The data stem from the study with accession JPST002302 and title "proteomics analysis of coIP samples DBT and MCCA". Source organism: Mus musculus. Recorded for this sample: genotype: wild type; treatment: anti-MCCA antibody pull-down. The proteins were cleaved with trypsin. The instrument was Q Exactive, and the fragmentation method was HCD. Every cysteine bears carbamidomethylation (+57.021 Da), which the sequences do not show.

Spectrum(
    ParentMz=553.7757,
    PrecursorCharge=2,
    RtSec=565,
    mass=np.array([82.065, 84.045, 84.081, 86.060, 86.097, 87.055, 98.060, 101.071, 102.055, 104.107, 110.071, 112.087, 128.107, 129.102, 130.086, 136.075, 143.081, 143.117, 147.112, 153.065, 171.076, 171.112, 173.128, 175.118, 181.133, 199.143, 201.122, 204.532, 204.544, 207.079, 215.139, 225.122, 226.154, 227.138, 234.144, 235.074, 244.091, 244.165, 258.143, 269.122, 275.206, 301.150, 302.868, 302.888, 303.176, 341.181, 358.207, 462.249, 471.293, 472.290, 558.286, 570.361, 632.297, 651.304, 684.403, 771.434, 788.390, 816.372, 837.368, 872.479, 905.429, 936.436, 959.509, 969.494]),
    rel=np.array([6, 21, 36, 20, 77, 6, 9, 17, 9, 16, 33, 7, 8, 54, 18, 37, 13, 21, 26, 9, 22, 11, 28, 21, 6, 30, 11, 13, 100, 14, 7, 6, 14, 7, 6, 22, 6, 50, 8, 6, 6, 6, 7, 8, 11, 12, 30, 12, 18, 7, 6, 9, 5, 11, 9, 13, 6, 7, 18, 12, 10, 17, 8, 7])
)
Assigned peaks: 147.11 y1+, 244.17 y2+, 358.21 y3+, 471.29 y4+, 570.36 y5+, 684.40 y6+, 771.43 y7+, 872.48 y8+, 959.51 y9+, 235.07 b2+, 129.10 y1-H2O+, 130.09 y1-NH3+, 226.15 y2-H2O+, 227.14 y2-NH3+, 341.18 y3-NH3+, 171.08 b2-CH4SO+, 207.08 a2+, 301.15 internal SNV, 84.08 imm K-NH3, 86.10 imm L/I, 87.06 imm N
Peptide candidates:
1) M[Oxidation]STSNVLNPK [99%]
Modifications: oxidation on M1; Theoretical neutral mass: 1105.5438 Da; Mass error: -6.2 ppm; Intensity explained: 43%; Bonds covered: 9 of 9; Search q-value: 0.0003; Species: Mus musculus; Order taken from the database: none